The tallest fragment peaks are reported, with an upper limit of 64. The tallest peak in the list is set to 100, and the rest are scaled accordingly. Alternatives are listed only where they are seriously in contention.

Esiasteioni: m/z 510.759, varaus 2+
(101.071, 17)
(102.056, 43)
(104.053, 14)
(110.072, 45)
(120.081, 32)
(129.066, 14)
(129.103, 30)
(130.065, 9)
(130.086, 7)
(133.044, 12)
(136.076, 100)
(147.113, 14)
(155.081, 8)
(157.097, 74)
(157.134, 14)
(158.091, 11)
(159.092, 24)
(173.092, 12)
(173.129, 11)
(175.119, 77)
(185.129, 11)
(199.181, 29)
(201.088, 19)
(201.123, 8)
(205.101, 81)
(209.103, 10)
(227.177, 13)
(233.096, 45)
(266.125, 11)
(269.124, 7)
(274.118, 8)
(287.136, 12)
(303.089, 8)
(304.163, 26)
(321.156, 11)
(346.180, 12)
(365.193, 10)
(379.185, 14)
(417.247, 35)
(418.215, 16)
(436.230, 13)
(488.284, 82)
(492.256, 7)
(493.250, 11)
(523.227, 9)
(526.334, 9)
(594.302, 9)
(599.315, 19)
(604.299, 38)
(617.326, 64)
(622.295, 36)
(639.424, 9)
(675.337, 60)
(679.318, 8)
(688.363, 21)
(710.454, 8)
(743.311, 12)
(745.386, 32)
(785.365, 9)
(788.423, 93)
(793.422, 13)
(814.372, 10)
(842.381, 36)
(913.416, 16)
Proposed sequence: TMLAWGWR (confidence 99%)
Modified residues: none
Formula: C48H69N13O10S
Monoisotopic mass: 1019.5011 Da
Backbone bonds with an ion: 4 of 7
Source protein: Ryanodine receptor 2 (RYR2, Q92736)
Location: 2781-2788
Organism: Homo sapiens
Measured neutral mass: 1019.503 Da
Fragment ions: 788.423 [y6], 205.101 [a2], 175.119 [y1], 675.337 [y5], 233.096 [b2], 604.299 [y4], 159.092 [Imm-W], 104.053 [Imm-M], 346.180 [b3], 158.091 [y1-NH3]

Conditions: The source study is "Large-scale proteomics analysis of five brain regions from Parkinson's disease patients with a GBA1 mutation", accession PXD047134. The sample originates from Homo sapiens. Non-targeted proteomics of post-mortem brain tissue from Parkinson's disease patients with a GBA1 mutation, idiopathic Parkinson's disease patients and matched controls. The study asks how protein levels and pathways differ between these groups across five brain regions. Protease: trypsin. The mass spectrometer used was Q Exactive HF, with HCD as the fragmentation method.